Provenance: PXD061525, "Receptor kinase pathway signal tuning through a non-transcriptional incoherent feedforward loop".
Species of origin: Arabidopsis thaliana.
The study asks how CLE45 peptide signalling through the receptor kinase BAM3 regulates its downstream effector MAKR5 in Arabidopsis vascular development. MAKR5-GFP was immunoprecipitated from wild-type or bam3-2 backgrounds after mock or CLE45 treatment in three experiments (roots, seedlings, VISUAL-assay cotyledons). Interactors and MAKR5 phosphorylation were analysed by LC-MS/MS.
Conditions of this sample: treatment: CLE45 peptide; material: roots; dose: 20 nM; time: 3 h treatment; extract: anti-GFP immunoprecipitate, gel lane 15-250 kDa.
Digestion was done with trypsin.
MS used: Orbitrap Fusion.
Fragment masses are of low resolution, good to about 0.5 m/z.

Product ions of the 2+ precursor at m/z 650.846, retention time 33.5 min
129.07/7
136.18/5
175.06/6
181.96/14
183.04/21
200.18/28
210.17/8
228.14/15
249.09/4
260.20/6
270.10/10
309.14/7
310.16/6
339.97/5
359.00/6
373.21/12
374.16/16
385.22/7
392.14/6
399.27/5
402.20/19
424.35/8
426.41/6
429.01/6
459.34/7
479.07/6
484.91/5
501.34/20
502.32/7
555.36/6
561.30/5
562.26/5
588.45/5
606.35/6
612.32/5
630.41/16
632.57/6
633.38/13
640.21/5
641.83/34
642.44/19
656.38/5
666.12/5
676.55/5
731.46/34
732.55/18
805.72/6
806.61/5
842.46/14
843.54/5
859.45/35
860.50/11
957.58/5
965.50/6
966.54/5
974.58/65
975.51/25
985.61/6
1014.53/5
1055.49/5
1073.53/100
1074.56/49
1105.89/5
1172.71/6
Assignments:
175.06 → y1 +R
402.20 → y3 +NL
501.34 → y4 +V
630.41 → y5 +E
731.46 → y6 +T
859.45 → y7 +Q
974.58 → y8 +D
1073.53 → y9 +V
1172.71 → y10 +V
228.14 → b2 +QV
270.10 → y2-H2O
385.22 → y3-NH3
612.32 → y5-H2O
842.46 → y7-NH3
1055.49 → y9-H2O
210.17 → b2-H2O
309.14 → b3-H2O
424.35 → b4-H2O
200.18 → a2
641.83 → prec-H2O++
502.32 → y4 13C
732.55 → y6 13C
843.54 → y7-NH3 13C
860.50 → y7 13C
975.51 → y8 13C
1074.56 → y9 13C
Best hit: QVVDQTEVNLR
Conf.: very high, 99%
Lower-ranked matches: none in contention
Mods: none
Molecular formula: C54H93N17O20
Calculated mass: 1299.6783 Da
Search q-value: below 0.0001
Measured neutral mass: 1299.677 Da